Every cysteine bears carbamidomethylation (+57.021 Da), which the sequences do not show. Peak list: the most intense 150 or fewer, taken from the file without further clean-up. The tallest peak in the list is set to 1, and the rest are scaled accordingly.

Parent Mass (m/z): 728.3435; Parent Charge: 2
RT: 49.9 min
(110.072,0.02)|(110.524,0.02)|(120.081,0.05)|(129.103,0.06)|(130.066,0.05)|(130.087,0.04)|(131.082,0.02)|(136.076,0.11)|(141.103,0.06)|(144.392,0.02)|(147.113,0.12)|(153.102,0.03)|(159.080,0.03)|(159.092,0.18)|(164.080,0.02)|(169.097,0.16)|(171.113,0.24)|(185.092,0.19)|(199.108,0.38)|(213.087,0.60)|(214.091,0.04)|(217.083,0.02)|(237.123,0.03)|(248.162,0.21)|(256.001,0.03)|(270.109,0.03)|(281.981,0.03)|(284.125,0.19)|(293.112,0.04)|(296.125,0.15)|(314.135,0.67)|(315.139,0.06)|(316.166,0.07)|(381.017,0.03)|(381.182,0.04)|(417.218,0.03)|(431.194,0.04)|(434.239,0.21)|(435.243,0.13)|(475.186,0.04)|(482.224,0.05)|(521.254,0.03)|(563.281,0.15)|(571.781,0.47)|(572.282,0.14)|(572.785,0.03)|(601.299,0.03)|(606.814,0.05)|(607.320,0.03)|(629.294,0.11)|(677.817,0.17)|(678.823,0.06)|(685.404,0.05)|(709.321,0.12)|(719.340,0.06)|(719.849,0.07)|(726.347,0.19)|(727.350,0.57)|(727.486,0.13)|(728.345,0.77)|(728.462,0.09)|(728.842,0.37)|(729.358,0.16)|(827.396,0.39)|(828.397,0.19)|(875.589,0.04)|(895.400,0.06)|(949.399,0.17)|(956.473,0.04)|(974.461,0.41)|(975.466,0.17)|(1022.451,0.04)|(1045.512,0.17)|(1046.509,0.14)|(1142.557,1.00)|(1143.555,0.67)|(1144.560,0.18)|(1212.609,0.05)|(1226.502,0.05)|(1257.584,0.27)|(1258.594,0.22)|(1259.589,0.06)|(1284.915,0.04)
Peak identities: 120.081 imm. F, 129.103 y1-H2O, 130.087 y1-NH3, 136.076 imm. Y, 141.103 int. PA-CO, 147.113 y1, 159.092 imm. W, 169.097 int. PA, 171.113 a2, 185.092 int. PD-CO, 199.108 b2, 213.087 int. PD, 214.091 int. PD+i, 248.162 y2, 284.125 int. DPA, 293.112 int. YE, 296.125 b3-H2O, 314.135 b3, 315.139 b3+i, 316.166 int. PAF, 417.218 y3-NH3, 431.194 int. DPAF, 434.239 y3, 435.243 y3+i, 482.224 b5, 563.281 y4, 571.781 y9²⁺, 572.282 y9²⁺+i, 572.785 y9²⁺+2i, 601.299 a6, 629.294 b6, 677.817 y11²⁺, 709.321 y5-NH3, 719.340 prec-H2O²⁺, 726.347 y5, 728.345 prec²⁺, 728.842 prec²⁺+i, 827.396 y6, 828.397 y6+i, 974.461 y7, 975.466 y7+i, 1022.451 b9, 1045.512 y8, 1046.509 y8+i, 1142.557 y9, 1143.555 y9+i, 1144.560 y9+2i, 1257.584 y10, 1258.594 y10+i, 1259.589 y10+2i
Candidate: TPDPAFTYEWTK
Probability: 99%
Modifications: none | Chemical formula: C69H94N14O21 | Calculated monoisotopic mass: 1454.6718 Da | Backbone bonds with an ion: 11 of 11 | Source protein: Uncharacterized protein C19orf44 (C19orf44, Q9H6X5) | Stretches of unproven order: none

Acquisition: The sample material stems from Homo sapiens. Peptides were fragmented with HCD.